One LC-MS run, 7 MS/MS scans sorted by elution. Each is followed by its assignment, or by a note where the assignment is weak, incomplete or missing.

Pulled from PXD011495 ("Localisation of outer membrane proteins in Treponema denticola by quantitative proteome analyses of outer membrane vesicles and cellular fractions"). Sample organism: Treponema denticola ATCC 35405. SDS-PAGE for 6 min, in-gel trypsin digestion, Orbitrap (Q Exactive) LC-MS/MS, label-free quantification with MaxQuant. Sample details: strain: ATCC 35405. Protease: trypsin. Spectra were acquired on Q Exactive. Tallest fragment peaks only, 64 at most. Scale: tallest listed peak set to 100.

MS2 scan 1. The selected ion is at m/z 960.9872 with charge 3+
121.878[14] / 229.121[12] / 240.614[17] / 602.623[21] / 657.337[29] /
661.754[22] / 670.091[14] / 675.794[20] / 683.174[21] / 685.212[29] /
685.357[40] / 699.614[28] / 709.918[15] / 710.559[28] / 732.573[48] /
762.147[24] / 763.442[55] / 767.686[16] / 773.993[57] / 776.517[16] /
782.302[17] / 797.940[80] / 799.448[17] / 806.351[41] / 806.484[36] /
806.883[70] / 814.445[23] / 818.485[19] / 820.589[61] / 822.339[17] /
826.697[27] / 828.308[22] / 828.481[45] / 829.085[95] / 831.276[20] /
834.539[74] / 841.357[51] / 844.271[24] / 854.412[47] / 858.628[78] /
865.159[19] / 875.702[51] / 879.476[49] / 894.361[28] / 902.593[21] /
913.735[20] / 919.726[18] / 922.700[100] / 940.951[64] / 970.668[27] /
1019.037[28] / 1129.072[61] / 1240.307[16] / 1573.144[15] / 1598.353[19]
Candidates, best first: no peptide assigned

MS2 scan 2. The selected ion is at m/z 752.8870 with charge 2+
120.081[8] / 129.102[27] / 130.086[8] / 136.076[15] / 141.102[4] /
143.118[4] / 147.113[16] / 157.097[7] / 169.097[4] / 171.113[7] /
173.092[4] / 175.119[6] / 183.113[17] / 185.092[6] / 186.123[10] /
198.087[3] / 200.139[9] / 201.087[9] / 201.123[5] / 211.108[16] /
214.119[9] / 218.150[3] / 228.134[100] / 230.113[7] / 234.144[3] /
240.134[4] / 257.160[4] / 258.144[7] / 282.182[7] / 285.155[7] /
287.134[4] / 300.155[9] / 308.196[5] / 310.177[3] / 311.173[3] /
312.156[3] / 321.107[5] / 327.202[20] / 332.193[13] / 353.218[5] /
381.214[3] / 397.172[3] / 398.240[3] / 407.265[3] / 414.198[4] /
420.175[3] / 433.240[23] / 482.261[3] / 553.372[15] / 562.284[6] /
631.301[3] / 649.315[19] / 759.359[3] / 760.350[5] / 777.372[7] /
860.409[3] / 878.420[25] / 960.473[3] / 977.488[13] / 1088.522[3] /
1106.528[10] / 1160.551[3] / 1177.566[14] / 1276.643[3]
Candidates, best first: unidentified

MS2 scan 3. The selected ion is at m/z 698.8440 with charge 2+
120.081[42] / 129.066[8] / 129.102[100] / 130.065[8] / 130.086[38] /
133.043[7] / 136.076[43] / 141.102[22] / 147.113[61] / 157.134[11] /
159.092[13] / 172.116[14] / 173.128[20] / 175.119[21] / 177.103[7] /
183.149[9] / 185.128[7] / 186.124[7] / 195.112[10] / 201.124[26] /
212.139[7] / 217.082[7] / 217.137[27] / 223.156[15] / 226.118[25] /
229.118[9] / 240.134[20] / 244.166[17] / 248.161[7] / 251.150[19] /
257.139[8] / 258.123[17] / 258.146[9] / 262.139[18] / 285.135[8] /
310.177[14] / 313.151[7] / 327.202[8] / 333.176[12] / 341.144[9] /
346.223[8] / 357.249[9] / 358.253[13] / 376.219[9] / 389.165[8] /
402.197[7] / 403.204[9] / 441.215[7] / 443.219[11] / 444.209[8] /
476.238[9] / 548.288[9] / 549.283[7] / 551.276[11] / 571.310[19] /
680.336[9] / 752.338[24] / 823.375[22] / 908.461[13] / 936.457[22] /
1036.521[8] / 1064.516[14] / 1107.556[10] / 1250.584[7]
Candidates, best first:
  GFFREDALQADK, probability 85%
Modified residues: none
Error: -3.5 ppm
Explained intensity: 39%
Organism: Treponema denticola
Peak identities:
120.081[42] <F immonium> / 129.066[8] <unassigned> / 129.102[100] <y1-18> / 130.065[8] <unassigned> / 130.086[38] <y1-17> /
133.043[7] <unassigned> / 136.076[43] <unassigned> / 141.102[22] <unassigned> / 147.113[61] <y1> / 157.134[11] <unassigned> /
159.092[13] <unassigned> / 172.116[14] <unassigned> / 173.128[20] <unassigned> / 175.119[21] <unassigned> / 177.103[7] <a2> /
183.149[9] <unassigned> / 185.128[7] <unassigned> / 186.124[7] <unassigned> / 195.112[10] <unassigned> / 201.124[26] <unassigned> /
212.139[7] <unassigned> / 217.082[7] <unassigned> / 217.137[27] <unassigned> / 223.156[15] <unassigned> / 226.118[25] <unassigned> /
229.118[9] <unassigned> / 240.134[20] <unassigned> / 244.166[17] <unassigned> / 248.161[7] <unassigned> / 251.150[19] <unassigned> /
257.139[8] <unassigned> / 258.123[17] <unassigned> / 258.146[9] <unassigned> / 262.139[18] <y2> / 285.135[8] <unassigned> /
310.177[14] <unassigned> / 313.151[7] <unassigned> / 327.202[8] <unassigned> / 333.176[12] <y3> / 341.144[9] <unassigned> /
346.223[8] <unassigned> / 357.249[9] <unassigned> / 358.253[13] <unassigned> / 376.219[9] <unassigned> / 389.165[8] <unassigned> /
402.197[7] <unassigned> / 403.204[9] <unassigned> / 441.215[7] <unassigned> / 443.219[11] <unassigned> / 444.209[8] <y4-17> /
476.238[9] <unassigned> / 548.288[9] <unassigned> / 549.283[7] <unassigned> / 551.276[11] <unassigned> / 571.310[19] <unassigned> /
680.336[9] <unassigned> / 752.338[24] <b6> / 823.375[22] <b7> / 908.461[13] <a8> / 936.457[22] <b8> /
1036.521[8] <a9> / 1064.516[14] <b9> / 1107.556[10] <unassigned> / 1250.584[7] <b11>

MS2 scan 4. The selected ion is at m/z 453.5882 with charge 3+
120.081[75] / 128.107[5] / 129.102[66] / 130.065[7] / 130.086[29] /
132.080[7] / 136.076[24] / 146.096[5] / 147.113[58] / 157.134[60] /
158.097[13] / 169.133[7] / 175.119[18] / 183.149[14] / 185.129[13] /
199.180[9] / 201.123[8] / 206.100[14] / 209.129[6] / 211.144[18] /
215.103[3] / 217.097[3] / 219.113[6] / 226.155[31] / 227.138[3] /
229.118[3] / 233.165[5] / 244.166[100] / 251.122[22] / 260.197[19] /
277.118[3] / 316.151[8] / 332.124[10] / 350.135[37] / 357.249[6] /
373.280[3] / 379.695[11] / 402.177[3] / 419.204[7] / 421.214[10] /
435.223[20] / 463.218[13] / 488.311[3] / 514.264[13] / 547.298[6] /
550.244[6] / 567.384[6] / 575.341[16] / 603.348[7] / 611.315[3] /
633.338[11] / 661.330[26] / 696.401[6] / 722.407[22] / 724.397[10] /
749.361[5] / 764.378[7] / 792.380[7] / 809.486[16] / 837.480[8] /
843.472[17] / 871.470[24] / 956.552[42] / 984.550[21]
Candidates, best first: no reliable match

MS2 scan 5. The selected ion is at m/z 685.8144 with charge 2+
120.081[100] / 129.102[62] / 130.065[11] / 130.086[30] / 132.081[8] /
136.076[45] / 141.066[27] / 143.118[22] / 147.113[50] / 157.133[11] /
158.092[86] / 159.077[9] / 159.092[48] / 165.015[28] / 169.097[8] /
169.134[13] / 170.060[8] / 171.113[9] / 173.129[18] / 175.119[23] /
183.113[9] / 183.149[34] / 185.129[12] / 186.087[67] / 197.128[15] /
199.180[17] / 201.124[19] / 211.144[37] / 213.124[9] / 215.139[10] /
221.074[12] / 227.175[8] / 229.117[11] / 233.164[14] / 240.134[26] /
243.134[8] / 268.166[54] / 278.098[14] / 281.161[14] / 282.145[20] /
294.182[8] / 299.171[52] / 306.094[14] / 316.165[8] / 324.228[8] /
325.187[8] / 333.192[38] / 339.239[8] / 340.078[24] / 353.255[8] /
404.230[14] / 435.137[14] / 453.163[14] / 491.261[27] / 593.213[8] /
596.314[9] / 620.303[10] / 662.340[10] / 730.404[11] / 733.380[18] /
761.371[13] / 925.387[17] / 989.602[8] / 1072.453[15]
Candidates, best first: no peptide assigned

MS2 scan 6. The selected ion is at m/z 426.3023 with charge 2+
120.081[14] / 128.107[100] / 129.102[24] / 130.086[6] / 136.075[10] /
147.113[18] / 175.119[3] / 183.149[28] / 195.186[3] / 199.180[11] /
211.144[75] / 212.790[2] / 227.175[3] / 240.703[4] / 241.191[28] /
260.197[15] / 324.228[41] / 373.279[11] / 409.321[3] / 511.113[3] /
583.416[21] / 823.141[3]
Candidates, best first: unknown

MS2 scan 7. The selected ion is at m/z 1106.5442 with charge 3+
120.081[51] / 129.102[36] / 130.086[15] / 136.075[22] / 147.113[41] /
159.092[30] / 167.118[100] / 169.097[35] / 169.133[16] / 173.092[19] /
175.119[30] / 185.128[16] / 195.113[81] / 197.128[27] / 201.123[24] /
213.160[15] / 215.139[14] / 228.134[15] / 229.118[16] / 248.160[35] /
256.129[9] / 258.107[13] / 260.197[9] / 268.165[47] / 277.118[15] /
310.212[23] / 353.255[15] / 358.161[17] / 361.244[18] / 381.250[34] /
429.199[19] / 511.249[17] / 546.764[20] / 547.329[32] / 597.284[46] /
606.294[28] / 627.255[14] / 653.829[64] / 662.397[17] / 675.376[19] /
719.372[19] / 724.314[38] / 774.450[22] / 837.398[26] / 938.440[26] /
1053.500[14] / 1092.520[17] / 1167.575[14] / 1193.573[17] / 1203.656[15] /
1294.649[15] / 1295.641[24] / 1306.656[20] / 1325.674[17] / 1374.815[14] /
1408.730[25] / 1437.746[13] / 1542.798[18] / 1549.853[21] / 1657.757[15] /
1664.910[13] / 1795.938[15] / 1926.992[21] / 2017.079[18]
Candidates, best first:
  APVLIAGDGDGDFYMMDAFKDEALILIFNR, probability 90%
Modified residues: none
Error: -1.2 ppm
Explained intensity: 23%
Organism: Treponema denticola
Peak identities:
120.081[51] <F immonium> / 129.102[36] <unassigned> / 130.086[15] <unassigned> / 136.075[22] <Y immonium> / 147.113[41] <unassigned> /
159.092[30] <unassigned> / 167.118[100] <unassigned> / 169.097[35] <b2> / 169.133[16] <unassigned> / 173.092[19] <unassigned> /
175.119[30] <y1> / 185.128[16] <unassigned> / 195.113[81] <unassigned> / 197.128[27] <unassigned> / 201.123[24] <unassigned> /
213.160[15] <unassigned> / 215.139[14] <unassigned> / 228.134[15] <unassigned> / 229.118[16] <unassigned> / 248.160[35] <unassigned> /
256.129[9] <unassigned> / 258.107[13] <unassigned> / 260.197[9] <unassigned> / 268.165[47] <b3> / 277.118[15] <unassigned> /
310.212[23] <int(PVL)> / 353.255[15] <a4> / 358.161[17] <unassigned> / 361.244[18] <unassigned> / 381.250[34] <b4> /
429.199[19] <int(DEAL)> / 511.249[17] <unassigned> / 546.764[20] <unassigned> / 547.329[32] <unassigned> / 597.284[46] <unassigned> /
606.294[28] <unassigned> / 627.255[14] <unassigned> / 653.829[64] <unassigned> / 662.397[17] <y5> / 675.376[19] <unassigned> /
719.372[19] <unassigned> / 724.314[38] <unassigned> / 774.450[22] <unassigned> / 837.398[26] <unassigned> / 938.440[26] <unassigned> /
1053.500[14] <unassigned> / 1092.520[17] <unassigned> / 1167.575[14] <y19-18^2> / 1193.573[17] <unassigned> / 1203.656[15] <unassigned> /
1294.649[15] <unassigned> / 1295.641[24] <unassigned> / 1306.656[20] <unassigned> / 1325.674[17] <unassigned> / 1374.815[14] <unassigned> /
1408.730[25] <unassigned> / 1437.746[13] <unassigned> / 1542.798[18] <unassigned> / 1549.853[21] <unassigned> / 1657.757[15] <unassigned> /
1664.910[13] <y14> / 1795.938[15] <y15> / 1926.992[21] <y16> / 2017.079[18] <unassigned>